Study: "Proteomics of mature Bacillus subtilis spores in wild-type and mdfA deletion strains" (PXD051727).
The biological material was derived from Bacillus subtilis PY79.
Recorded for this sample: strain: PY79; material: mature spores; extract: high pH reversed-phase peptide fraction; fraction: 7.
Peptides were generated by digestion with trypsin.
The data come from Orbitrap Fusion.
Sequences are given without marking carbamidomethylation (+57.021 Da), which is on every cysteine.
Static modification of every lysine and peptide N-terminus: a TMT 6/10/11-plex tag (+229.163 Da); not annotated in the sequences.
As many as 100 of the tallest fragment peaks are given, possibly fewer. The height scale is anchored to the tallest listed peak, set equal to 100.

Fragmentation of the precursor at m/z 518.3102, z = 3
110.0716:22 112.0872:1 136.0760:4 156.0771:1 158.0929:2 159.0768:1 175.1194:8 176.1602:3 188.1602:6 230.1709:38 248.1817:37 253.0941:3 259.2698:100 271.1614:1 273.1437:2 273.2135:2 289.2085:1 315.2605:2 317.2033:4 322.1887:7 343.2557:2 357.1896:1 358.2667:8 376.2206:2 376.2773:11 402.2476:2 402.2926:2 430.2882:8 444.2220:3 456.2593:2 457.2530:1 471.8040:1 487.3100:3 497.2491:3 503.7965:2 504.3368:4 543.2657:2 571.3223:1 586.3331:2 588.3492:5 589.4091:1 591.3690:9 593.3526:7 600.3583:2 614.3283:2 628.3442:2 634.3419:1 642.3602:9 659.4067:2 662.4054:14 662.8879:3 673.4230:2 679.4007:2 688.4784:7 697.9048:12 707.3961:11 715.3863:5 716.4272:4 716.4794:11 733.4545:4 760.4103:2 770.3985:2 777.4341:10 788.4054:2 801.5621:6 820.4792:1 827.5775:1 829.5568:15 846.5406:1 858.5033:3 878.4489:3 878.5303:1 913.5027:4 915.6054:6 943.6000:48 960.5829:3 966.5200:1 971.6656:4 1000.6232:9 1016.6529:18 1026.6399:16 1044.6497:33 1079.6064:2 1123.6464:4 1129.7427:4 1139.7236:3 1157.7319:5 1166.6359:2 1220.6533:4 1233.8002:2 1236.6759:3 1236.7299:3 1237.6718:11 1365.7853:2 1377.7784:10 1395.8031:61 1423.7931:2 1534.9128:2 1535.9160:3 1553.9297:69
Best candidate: SLYNLGGSKR (prob. 0.90)
PTMs: only the fixed ones; Precursor mass error: -3.3 ppm; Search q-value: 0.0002; Organism: Homo sapiens; Order not shown by the fragments: G6-K9
Labelled peaks: 230.1709 is tag ion, 707.3961 is b4+, 430.2882 is b2+, 175.1194 is y1+, 593.3526 is b3+, 716.4272 is y5-NH3+, 733.4545 is y5+, 1123.6464 is y8+, 136.0760 is Imm-Y, 317.2033 is b1+, 1236.7299 is y9+, 960.5829 is y7+, 659.4067 is y4-NH3+, 402.2926 is a2+, 679.4007 is a4+, 158.0929 is y1-NH3+, 846.5406 is y6+, 289.2085 is a1+, 112.0872 is Imm-R-NH3, 820.4792 is b5+